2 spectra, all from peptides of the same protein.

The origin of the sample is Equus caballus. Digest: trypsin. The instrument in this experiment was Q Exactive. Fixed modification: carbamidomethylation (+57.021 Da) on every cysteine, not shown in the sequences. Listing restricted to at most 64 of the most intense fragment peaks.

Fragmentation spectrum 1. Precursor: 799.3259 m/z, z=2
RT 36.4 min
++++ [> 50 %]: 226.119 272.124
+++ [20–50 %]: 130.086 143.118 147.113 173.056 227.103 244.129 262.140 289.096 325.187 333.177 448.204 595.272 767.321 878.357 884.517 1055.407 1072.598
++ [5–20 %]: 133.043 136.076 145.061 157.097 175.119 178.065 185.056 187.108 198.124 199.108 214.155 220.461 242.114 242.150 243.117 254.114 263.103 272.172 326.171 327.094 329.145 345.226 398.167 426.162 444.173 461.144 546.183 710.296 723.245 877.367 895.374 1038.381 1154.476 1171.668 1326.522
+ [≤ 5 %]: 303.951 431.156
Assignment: DGVGDVCQGDFDADK
Confidence: 99%
Not ruled out: n/a
Peak assignments:
mz,ion
147.113,y1
262.140,y2
333.177,y3
448.204,y4
595.272,y5
710.296,y6
767.321,y7
895.374,y8
1055.407,y9
1154.476,y10
1326.522,y12
173.056,b2
272.124,b3
329.145,b4
444.173,b5
130.086,y1-NH3
877.367,y8-H2O
878.357,y8-NH3
1038.381,y9-NH3
254.114,b3-H2O
426.162,b5-H2O
145.061,a2
244.129,a3
157.097,int. GV
263.103,int. DF
289.096,int. CQ
461.144,int. CQGD
133.043,imm. C(cam)
Likely also present: KAPQVSTPTLVEIGR, 2+, precursor 798.46. Ions: y1 175.119, y3 345.226, y8 884.517, y10 1072.598, y11 1171.668

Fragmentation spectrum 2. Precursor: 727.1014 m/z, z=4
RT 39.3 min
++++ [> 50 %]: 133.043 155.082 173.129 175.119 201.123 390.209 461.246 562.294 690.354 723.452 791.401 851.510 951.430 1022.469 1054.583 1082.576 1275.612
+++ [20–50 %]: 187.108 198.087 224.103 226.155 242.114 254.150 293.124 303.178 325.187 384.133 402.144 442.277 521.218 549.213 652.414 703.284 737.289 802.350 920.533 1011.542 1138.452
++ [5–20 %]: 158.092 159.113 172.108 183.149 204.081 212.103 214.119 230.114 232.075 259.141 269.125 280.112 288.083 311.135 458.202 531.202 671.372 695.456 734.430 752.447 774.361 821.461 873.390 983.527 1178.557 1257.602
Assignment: VSVRPLAQCAPGSCFPGVACTQTASGAR
Confidence: 99%
Not ruled out: n/a
Peak assignments:
mz,ion
175.119,y1
303.178,y3
390.209,y4
461.246,y5
562.294,y6
690.354,y7
791.401,y8
951.430,y9
1022.469,y10
1178.557,y12
1275.612,y13
187.108,b2
442.277,b4
652.414,b6
723.452,b7
851.510,b8
1011.542,b9
1082.576,b10
158.092,y1-NH3
1257.602,y13-H2O
159.113,a2
695.456,a7
1054.583,a10
155.082,int. PG
204.081,int. CA-CO
212.103,int. TQ-H2O
224.103,int. PGS-H2O
230.114,int. TQ
232.075,int. CA
242.114,int. PGS
254.150,int. PGV
325.187,int. PGVA
402.144,int. PGSC
549.213,int. PGSCF
133.043,imm. C(cam)

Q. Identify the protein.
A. Cartilage oligomeric matrix protein (COMP, F6U3D3).

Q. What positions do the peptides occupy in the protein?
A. VSVRPLAQCAPGSCFPGVACTQTASGAR (87-114), DGVGDVCQGDFDADK (502-516).

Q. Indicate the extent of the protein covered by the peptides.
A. 6% of the protein: 43 of 761 residues.